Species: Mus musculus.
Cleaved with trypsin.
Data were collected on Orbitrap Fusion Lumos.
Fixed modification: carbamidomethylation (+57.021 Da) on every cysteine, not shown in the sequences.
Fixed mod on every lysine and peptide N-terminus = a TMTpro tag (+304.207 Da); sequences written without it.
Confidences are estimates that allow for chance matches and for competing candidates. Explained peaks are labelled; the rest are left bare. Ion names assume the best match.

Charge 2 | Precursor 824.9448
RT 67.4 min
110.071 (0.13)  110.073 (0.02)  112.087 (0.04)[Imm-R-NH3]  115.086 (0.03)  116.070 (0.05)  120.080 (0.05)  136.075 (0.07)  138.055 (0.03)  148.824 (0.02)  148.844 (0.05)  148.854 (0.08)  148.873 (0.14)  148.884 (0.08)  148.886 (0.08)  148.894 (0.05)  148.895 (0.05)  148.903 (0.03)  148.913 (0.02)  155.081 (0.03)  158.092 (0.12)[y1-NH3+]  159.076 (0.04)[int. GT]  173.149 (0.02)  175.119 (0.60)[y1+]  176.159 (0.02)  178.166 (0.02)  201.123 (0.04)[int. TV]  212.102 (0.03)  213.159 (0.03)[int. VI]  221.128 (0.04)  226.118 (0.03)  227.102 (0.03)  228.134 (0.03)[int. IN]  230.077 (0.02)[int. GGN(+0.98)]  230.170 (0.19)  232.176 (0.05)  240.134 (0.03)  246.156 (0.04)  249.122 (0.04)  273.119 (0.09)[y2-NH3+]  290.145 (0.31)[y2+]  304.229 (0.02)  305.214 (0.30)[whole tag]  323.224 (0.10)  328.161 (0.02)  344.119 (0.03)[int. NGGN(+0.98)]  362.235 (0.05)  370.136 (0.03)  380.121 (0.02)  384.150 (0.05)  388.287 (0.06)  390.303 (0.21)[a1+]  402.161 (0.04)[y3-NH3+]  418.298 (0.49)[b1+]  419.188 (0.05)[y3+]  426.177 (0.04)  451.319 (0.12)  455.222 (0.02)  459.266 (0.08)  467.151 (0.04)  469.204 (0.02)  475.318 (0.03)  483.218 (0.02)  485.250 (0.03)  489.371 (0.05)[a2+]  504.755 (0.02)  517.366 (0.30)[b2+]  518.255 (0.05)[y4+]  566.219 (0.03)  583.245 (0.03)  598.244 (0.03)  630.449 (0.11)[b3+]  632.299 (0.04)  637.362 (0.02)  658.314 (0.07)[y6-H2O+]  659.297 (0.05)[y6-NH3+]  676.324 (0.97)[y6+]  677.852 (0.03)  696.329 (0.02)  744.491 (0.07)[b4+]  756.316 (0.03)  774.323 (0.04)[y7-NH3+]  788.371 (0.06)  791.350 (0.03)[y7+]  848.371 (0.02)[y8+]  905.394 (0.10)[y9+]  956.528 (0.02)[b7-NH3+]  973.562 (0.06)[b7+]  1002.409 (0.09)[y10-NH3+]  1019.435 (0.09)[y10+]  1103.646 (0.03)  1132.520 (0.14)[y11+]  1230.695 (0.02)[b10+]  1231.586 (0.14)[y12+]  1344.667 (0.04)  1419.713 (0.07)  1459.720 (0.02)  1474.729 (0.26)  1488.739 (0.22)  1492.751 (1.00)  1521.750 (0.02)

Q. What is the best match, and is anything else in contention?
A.
* LVINGGN(+0.98)GTVEDR: very strong, 99%

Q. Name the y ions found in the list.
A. y1, y2, y3, y4, y6, y7, y8, y9, y10, y11 and y12.

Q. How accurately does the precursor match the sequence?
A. The m/z should be 824.9449 in theory, so the error is -0.1 ppm.

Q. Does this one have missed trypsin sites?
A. No.